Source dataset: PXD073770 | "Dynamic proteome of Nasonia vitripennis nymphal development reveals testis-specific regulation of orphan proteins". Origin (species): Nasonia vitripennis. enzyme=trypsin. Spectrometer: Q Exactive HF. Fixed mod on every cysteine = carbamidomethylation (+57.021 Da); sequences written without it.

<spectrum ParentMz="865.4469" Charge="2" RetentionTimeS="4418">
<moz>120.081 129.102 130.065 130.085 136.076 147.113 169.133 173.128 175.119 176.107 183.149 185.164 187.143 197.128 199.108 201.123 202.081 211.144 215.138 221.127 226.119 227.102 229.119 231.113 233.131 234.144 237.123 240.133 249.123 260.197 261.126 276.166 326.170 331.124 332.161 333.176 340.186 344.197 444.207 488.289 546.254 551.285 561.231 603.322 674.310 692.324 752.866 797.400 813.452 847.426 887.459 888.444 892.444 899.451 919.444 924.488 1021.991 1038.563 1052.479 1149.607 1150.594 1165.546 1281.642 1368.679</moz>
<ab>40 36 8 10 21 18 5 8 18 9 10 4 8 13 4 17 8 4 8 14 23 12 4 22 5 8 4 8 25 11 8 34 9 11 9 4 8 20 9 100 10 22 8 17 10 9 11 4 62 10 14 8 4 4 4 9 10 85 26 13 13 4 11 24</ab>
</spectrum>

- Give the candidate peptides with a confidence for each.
  FTISDQPQPIDPMLK - firm

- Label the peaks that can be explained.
  m/z 488.289: y4
m/z 1038.563: y9
m/z 813.452: y7
m/z 120.081: Imm-F
m/z 129.102: y1-18
m/z 249.123: b2
m/z 1368.679: y12
m/z 226.119: int. QP
m/z 551.285: int. PQPID
m/z 231.113: b2-18
m/z 344.197: b3-18
m/z 147.113: y1
m/z 603.322: y5
m/z 201.123: int. IS
m/z 221.127: a2
m/z 197.128: int. TI-18
m/z 260.197: y2
m/z 1281.642: y11
m/z 331.124: int. SDQ
m/z 674.310: b6-18
m/z 546.254: b5-18
m/z 183.149: int. PI-28
m/z 130.085: y1-17
m/z 444.207: int. ISDQ
m/z 326.170: int. PID
m/z 924.488: y8-17
m/z 692.324: b6
m/z 187.143: int. TI-28
m/z 215.138: int. TI
m/z 173.128: int. IS-28
m/z 211.144: int. PI
m/z 229.119: int. ID

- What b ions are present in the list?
  b2 and b6.

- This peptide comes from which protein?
  TATA-binding protein interacting (TIP20) domain-containing protein (A0A7M7G789), residues 994 to 1008.

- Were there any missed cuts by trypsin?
  Missed sites: 0.